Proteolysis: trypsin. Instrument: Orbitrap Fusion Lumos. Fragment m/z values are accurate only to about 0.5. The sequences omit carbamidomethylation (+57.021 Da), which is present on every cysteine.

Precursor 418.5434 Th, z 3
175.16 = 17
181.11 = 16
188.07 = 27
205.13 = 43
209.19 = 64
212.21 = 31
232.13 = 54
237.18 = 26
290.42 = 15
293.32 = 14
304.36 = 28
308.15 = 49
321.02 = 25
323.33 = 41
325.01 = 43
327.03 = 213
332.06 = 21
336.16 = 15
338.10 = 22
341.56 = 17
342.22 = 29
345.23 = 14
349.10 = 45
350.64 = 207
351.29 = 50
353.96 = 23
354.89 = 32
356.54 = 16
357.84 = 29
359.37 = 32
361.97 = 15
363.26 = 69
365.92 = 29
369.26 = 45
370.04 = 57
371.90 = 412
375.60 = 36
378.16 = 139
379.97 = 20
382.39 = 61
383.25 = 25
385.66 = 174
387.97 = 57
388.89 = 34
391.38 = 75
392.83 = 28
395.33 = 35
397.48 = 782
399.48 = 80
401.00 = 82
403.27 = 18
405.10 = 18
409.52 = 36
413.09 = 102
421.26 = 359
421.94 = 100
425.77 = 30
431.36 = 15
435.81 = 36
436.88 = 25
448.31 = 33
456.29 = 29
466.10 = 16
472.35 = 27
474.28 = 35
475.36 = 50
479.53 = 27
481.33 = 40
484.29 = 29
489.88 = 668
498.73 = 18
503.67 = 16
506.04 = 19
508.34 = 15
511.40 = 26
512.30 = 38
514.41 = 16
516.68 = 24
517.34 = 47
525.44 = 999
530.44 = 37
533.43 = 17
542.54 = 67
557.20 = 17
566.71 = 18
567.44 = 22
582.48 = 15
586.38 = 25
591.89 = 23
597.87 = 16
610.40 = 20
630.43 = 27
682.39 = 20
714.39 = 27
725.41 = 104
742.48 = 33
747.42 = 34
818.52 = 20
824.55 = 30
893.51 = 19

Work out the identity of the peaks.
232.13,y2 +GR
742.48,y6
371.90,y6²⁺
421.26,y7²⁺ +V
489.88,y8²⁺ +H
327.03,y8³⁺
525.44,y9²⁺ +A
350.64,y9³⁺
205.13,b2 +GM(ox)
413.09,b4 +AH
512.30,b5 +V
725.41,y6-NH3

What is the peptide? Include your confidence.
GM(ox)AHVPRQEGR
Estimated confidence: almost certain, 99%
Lower-ranked matches: none